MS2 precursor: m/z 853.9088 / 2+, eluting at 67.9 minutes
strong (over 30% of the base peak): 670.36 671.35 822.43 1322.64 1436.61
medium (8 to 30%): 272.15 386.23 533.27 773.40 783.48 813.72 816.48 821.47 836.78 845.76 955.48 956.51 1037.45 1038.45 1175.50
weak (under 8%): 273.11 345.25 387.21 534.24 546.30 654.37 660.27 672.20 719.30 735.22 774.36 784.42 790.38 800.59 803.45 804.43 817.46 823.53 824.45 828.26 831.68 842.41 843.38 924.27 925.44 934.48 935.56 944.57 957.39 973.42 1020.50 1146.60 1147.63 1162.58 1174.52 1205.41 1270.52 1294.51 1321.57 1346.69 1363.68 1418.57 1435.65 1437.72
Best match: [TMT6plex]-DSNNLC[Trioxidation]LHFNPR
Conf.: 90%
Modifications: a TMT 6/10/11-plex tag on the N-terminus and trioxidation on C6
Chemical formula: C68[13C]4H112N21[15N]O24S
Calculated mass: 1705.8045 Da
Precursor mass error: -0.9 ppm
Intensity explained: 30%
Cleavages seen: 9 of 11
Taxon: Homo sapiens
Annotation: 670.36 y5 | 533.27 y4 | 386.23 y3 | 845.76 precursor-NH3++ | 272.15 y2 | 773.40 b5 | 1037.45 b7 | 783.48 y6 | 1435.65 b10 | 534.24 y4 isotope | 1321.57 b9 | 774.36 b5 isotope | 387.21 y3 isotope | 345.25 b1 | 934.48 y7 | 1174.52 b8 | 935.56 y7 isotope | 924.27 b6 | 546.30 b3 | 660.27 b4 | 1020.50 b7-NH3

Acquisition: The sample comes from Homo sapiens. The enzyme used for digestion was trypsin. Fragmentation: CID; instrument: Orbitrap Fusion Lumos. Low-resolution MS/MS; allow 0.5 m/z on fragment masses.